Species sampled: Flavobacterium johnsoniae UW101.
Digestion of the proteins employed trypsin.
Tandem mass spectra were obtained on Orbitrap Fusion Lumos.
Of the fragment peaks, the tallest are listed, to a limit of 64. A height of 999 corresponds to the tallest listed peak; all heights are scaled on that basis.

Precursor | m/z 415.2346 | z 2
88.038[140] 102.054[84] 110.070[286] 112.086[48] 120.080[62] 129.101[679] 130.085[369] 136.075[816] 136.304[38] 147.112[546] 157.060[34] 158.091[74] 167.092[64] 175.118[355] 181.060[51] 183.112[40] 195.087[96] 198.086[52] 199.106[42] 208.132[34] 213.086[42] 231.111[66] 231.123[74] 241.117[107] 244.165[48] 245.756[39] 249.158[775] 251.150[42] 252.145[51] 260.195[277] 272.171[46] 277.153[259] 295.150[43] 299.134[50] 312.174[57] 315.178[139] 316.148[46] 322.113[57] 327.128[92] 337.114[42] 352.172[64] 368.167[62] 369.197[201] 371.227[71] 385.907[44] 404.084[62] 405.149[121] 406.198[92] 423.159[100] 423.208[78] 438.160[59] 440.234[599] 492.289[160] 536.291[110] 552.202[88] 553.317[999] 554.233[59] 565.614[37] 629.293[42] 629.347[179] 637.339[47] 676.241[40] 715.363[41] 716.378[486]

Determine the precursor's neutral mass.
M = (m/z − 1.00728) × 2 = 828.455 Da.

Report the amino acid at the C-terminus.
R = arginine.

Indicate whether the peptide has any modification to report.
Nope.

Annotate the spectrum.
175.118 y1+
312.174 y2+
369.197 y3+
440.234 y4+
553.317 y5+
716.378 y6+
277.153 b2+
158.091 y1-NH3+
295.150 y2-NH3+
352.172 y3-NH3+
423.208 y4-NH3+
536.291 y5-NH3+
637.339 b6-H2O+
249.158 a2+
167.092 int. GH-CO
195.087 int. GH
110.070 imm(H)
112.086 imm(R-NH3)
136.075 imm(Y)

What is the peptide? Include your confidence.
IYIAGHR
Probability correct: 0.99
Runners-up: nothing close

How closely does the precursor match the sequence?
The calculated m/z equals 415.2376; accordingly, the error equals -7.2 ppm.

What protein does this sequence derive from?
GDP-L-fucose synthase (fcl, A5FN44), residues 7 to 13.

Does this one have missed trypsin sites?
Zero missed sites.